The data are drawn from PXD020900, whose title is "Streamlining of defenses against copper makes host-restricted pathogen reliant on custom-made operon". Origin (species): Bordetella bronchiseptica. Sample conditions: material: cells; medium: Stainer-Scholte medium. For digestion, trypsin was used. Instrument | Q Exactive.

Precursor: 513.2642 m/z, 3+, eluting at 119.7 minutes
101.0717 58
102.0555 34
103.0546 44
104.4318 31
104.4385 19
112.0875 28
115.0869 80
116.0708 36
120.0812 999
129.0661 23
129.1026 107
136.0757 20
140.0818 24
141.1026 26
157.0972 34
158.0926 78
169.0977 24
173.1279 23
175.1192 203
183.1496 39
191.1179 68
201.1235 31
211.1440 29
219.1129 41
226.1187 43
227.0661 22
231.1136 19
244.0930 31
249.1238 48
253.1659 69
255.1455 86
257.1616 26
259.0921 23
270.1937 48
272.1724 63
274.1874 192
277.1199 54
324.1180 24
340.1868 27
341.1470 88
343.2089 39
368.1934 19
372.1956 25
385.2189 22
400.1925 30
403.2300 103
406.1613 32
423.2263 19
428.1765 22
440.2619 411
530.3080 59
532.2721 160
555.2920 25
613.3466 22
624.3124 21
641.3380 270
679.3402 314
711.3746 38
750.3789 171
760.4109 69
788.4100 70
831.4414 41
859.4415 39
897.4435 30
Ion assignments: y1 +R 175.1192, y2 +V 274.1874, y3 +E 403.2300, y4 +E 532.2721, y5 +F 679.3402, y6 +A 750.3789, y7 +F 897.4435, b2 +LR 270.1937, b5 +QDQ 641.3380, b6 +F 788.4100, b7 +A 859.4415, y1-NH3 158.0926, y2-NH3 257.1616, y3-H2O 385.2189, b2-NH3 253.1659, b3-NH3++ 191.1179, b5-NH3 624.3124, a6 760.4109, a7 831.4414, internal-FA 219.1129, internal-QD 244.0930, internal-FE-CO 249.1238, internal-EE 259.0921, internal-FE 277.1199, internal-RQD 400.1925, internal-FEE 406.1613, immonium Q 101.0717, immonium E 102.0555, immonium R-NH3 112.0875, immonium F 120.0812
Suggested sequence: LRQDQFAFEEVR, 99%
Modifications: none; Chemical formula: C68H104N20O21; Theoretical neutral mass: 1536.7685 Da; Mass error: +1.5 ppm; Matched intensity: 67%; Bonds covered: 8 of 11; Source protein: ABC transporter, ATP-binding protein YbiT (L490_2851, A0ABR4RD17); Organism: Bordetella bronchiseptica; Observed mass: 1536.771 Da
Further peaks fit a co-eluting peptide: KKPLETVSPQDLGVDPAPR, charge 4, m/z 512.54; its peaks: y2 272.1724, y3 343.2089, y4 440.2619, y5 555.2920, y7 711.3746